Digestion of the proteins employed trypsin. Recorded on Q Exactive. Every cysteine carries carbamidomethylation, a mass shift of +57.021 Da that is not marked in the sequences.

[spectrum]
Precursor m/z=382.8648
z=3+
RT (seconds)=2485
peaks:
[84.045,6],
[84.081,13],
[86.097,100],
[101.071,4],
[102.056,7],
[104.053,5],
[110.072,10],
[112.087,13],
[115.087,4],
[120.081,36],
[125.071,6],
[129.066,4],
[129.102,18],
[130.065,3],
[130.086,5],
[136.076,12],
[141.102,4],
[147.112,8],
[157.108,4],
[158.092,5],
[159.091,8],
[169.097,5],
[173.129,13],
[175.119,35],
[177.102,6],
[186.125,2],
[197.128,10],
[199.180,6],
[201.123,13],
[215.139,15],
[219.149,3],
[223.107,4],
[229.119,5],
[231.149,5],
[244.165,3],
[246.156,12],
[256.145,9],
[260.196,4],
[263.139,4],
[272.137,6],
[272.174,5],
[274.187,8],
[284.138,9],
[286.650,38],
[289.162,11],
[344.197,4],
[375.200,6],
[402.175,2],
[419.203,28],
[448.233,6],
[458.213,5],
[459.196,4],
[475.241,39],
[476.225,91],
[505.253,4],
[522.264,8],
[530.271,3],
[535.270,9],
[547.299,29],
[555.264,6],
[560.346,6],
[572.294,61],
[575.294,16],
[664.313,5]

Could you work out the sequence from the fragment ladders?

Neutral mass 1145.573 Da (precursor m/z 382.8648, 3+).

y ions read from the C-terminal end; the starting point is water plus a proton (19.018):
y1 175.119: +156.101 = R
y2 289.162: +114.043 = N
y3 475.241: +186.079 = W
y4 572.294: +97.053 = P
Taking the last y ion from MH+ leaves 574.29 = unidentified residues

b ions: N-terminus first, starting mass one proton (1.007):
b 419.203: +418.196 = unidentified residues
b 476.225: +57.022 = G
b 575.294: +99.069 = V

Together the steps give [418.196 Da]GVPWNR, with each open stretch written as its mass.

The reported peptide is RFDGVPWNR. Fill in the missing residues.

418.196 Da is RFD, whose residues add up to 418.196.
Total: 1145.573 Da calculated, 1145.573 Da from the precursor.

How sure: near certain
Peaks accounted for: 112.087 = imm R-NH3; 120.081 = imm F; 157.108 = y(1)-H2O; 158.092 = y(1)-NH3; 159.091 = imm W; 175.119 = y(1); 197.128 = VP internal; 256.145 = PW-CO internal; 272.137 = y(2)-NH3; 284.138 = PW internal; 286.650 = y(4)++; 289.162 = y(2); 402.175 = b(3)-NH3; 419.203 = b(3); 448.233 = a(4); 458.213 = b(4)-H2O; 459.196 = b(4)-NH3; 475.241 = y(3); 476.225 = b(4); 547.299 = a(5); 555.264 = y(4)-NH3; 572.294 = y(4); 575.294 = b(5)